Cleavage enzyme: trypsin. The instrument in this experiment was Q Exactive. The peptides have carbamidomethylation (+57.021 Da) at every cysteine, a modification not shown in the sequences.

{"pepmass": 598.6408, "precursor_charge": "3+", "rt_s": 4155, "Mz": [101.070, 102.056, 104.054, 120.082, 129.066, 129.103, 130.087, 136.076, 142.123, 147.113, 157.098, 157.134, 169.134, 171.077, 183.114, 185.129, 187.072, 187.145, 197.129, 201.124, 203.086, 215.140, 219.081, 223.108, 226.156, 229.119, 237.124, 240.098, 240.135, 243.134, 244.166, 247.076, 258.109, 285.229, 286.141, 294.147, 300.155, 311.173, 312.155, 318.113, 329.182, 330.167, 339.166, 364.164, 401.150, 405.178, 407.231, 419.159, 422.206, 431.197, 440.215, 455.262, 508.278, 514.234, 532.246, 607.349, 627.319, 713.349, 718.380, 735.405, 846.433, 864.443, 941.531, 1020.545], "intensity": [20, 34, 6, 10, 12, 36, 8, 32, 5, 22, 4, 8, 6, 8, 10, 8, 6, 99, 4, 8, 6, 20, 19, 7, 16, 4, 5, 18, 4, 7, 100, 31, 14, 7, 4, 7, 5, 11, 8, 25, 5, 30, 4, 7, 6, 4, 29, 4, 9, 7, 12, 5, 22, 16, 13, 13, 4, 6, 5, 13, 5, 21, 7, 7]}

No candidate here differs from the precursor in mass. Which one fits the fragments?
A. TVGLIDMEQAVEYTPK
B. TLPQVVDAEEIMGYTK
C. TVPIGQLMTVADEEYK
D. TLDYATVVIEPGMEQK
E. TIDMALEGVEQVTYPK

E, i.e. TIDMALEGVEQVTYPK. A count of matched b and y ions gives 4 for A, 2 for B, 3 for C, 3 for D and 11 for E.

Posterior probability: 99%
Fragment ions:
mz,ion
147.113,y1 +K
244.166,y2 +P
407.231,y3 +Y
508.278,y4 +T
607.349,y5 +V
735.405,y6 +Q
864.443,y7 +E
1020.545,y9 +GV
215.140,b2 +TI
330.167,b3 +D
532.246,b5 +MA
129.103,y1-H2O
130.087,y1-NH3
226.156,y2-H2O
718.380,y6-NH3
846.433,y7-H2O
197.129,b2-H2O
312.155,b3-H2O
514.234,b5-H2O
627.319,b6-H2O
187.145,a2
157.098,int. GV
157.134,int. AL-CO
183.114,int. VT-H2O
185.129,int. AL
187.072,int. EG
201.124,int. VT
203.086,int. MA
219.081,int. DM-CO
229.119,int. ID
240.098,int. EQ-H2O
243.134,int. LE
247.076,int. DM
258.109,int. EQ
286.141,int. EGV
300.155,int. LEG
311.173,int. QVT-H2O
318.113,int. DMA
329.182,int. QVT
431.197,int. IDMA
101.070,Q immonium
102.056,E immonium
104.054,M immonium
136.076,Y immonium